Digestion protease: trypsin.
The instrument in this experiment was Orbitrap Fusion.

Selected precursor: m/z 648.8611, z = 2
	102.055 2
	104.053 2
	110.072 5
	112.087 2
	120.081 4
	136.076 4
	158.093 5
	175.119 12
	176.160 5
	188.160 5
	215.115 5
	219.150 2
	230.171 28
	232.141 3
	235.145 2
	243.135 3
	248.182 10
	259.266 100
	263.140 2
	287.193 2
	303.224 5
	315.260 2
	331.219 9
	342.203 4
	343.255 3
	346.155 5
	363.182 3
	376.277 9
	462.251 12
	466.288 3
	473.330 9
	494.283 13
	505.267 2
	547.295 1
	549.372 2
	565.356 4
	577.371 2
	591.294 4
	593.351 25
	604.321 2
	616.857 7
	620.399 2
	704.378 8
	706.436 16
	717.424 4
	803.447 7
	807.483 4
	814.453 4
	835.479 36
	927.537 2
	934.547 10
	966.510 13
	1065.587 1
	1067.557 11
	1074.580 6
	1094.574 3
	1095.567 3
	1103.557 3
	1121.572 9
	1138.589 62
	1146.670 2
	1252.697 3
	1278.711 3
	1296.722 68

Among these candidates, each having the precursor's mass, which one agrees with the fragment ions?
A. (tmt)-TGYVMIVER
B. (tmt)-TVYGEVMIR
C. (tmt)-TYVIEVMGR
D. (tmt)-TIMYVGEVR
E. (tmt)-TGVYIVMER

C, i.e. (tmt)-TYVIEVMGR. The counts of b and y ions that match are 3 for A, 5 for B, 15 for C, 3 for D and 3 for E.

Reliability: 99%
Peak labels:
* 102.055 = imm. E
* 104.053 = imm. M
* 112.087 = imm. R-NH3
* 136.076 = imm. Y
* 158.093 = y1-NH3
* 175.119 = y1
* 215.115 = y2-NH3
* 230.171 = tag ion
* 232.141 = y2
* 303.224 = a1
* 331.219 = b1
* 342.203 = internal VIE
* 346.155 = y3-NH3
* 363.182 = y3
* 462.251 = y4
* 466.288 = a2
* 494.283 = b2
* 505.267 = internal YVIE
* 565.356 = a3
* 591.294 = y5
* 593.351 = b3
* 704.378 = y6
* 706.436 = b4
* 803.447 = y7
* 807.483 = a5
* 835.479 = b5
* 934.547 = b6
* 966.510 = y8
* 1065.587 = b7
* 1296.722 = prec